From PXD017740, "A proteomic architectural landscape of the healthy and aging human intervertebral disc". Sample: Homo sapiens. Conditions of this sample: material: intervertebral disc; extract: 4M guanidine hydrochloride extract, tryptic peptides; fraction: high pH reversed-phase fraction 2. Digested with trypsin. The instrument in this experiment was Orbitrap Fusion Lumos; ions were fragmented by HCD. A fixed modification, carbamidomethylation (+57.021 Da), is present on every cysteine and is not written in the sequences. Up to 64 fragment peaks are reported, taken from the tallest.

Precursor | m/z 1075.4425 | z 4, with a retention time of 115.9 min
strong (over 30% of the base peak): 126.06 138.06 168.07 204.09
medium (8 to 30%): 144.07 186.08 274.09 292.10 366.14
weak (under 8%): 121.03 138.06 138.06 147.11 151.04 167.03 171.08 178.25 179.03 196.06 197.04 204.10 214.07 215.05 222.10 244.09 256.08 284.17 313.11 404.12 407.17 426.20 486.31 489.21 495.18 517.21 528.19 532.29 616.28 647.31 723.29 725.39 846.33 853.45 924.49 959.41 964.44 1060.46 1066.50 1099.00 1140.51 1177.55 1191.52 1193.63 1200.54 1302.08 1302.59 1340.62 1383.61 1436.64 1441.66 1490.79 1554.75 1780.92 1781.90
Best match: DQCIVDDITYNVNDTFHK carrying about 2102 Da of N-glycan of unsettled composition (fairly high, 90%)
Peak assignments: 204.09 (HexNAc oxonium), 138.06 (HexNAc fragment oxonium), 168.07 (HexNAc-2H2O oxonium), 186.08 (HexNAc-H2O oxonium), 366.14 (HexHexNAc oxonium), 144.07 (HexNAc fragment oxonium), 1200.54 (Y1²⁺), 404.12 (b3), 517.21 (b4), 1099.00 (Y0²⁺), 532.29 (y4), 528.19 (Hex2HexNAc oxonium), 1302.59 (Y2²⁺ 13C), 244.09 (b2), 616.28 (b5), 846.33 (b7), 959.41 (b8), 1060.46 (b9), 1436.64 (b12), 284.17 (y2), 647.31 (y5), 147.11 (y1), 1302.08 (Y2²⁺), 489.21 (a4)